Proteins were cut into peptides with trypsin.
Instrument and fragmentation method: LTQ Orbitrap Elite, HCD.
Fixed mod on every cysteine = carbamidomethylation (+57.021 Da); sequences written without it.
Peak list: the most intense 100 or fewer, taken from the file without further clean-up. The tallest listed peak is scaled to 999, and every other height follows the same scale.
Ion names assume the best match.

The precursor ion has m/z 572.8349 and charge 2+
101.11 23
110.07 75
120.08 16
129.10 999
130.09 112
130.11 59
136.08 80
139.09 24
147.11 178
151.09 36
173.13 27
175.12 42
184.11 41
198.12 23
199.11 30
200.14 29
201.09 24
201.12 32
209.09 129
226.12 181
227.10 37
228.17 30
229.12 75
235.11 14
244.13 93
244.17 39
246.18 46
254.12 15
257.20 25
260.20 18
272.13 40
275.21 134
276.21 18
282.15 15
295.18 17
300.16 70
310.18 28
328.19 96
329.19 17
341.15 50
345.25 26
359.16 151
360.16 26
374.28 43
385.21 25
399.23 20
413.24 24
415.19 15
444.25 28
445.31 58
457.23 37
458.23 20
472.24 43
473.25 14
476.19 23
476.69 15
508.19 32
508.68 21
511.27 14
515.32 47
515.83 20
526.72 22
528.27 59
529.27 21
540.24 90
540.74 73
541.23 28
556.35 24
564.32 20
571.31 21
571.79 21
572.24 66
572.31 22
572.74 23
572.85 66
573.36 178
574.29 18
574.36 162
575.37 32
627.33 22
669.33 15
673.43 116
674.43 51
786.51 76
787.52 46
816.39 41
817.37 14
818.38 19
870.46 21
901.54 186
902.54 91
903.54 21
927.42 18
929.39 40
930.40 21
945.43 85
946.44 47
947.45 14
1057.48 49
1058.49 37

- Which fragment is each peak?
  129.10	y1-18
901.54	y8
226.12	b2-18
147.11	y1
359.16	b3
275.21	y2
673.43	y6
130.09	y1-17
328.19	internal DIV
244.13	b2
902.54	y8 13C
786.51	y7
300.16	internal VEA
130.11	y1-18 13C
445.31	y4
674.43	y6 13C
341.15	b3-18
515.32	y9(2+)
787.52	y7 13C
374.28	y3
472.24	b4
457.23	internal DIVE
227.10	b2-17
444.25	a4
360.16	b3 13C
257.20	y2-18
413.24	internal IVEA
556.35	y5-18
101.11	imm(K)
870.46	b8
903.54	y8 13C2
515.83	y9(2+) 13C
458.23	internal DIVE 13C
399.23	internal VEAV
564.32	prec-17(2+)
276.21	y2 13C
282.15	internal VEA-18
473.25	b4 13C

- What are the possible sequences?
  - DKDIVEAVKK, probability 0.99